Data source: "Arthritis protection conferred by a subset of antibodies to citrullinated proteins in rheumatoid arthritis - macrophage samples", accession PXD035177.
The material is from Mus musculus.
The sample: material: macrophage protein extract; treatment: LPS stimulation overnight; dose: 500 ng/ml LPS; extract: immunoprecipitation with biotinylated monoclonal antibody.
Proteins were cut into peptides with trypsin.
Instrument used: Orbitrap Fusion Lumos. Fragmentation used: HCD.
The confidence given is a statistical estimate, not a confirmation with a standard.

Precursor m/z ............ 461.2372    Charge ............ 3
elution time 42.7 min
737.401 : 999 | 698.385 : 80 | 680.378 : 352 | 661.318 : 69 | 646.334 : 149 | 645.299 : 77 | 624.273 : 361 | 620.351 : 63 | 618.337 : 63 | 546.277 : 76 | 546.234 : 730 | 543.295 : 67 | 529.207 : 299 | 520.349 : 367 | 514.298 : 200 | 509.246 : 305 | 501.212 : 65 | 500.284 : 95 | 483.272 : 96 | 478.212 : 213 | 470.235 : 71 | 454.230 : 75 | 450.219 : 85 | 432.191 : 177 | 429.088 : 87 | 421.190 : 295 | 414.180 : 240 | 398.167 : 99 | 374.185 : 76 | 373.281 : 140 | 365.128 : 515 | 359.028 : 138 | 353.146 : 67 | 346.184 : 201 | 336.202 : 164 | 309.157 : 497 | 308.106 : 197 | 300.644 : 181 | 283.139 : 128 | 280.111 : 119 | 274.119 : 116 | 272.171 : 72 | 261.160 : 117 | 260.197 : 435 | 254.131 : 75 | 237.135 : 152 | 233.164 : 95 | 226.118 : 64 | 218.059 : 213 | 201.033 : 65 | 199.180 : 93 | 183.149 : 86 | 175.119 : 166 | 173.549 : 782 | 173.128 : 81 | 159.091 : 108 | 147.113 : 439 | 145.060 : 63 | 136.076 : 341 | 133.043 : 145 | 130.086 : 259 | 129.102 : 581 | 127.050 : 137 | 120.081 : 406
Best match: GDKMNVGC(+57.02)FIIK (near certain)
Theoretical neutral mass: 1380.6894 Da
Share of listed intensity explained: 52%
Bond coverage: 8 of 11
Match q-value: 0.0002
Protein: Adhesion G protein-coupled receptor E1 (Adgre1, Q61549)
Measured neutral mass: 1380.690 Da
Assigned peaks:
120.081  Imm-F
129.102  y1-18
130.086  y1-17
133.043  Imm-C(cam)
145.060  a2
147.113  y1
260.197  y2
283.139  b3-18
365.128  int(GC(+57.02)F)
373.281  y3
374.185  int(KMN)
414.180  b4-18
421.190  int(C(+57.02)FI)
432.191  b4
478.212  int(GC(+57.02)FI)
520.349  y4
529.207  b5-17
546.234  b5
645.299  b6
680.378  y5
737.401  y6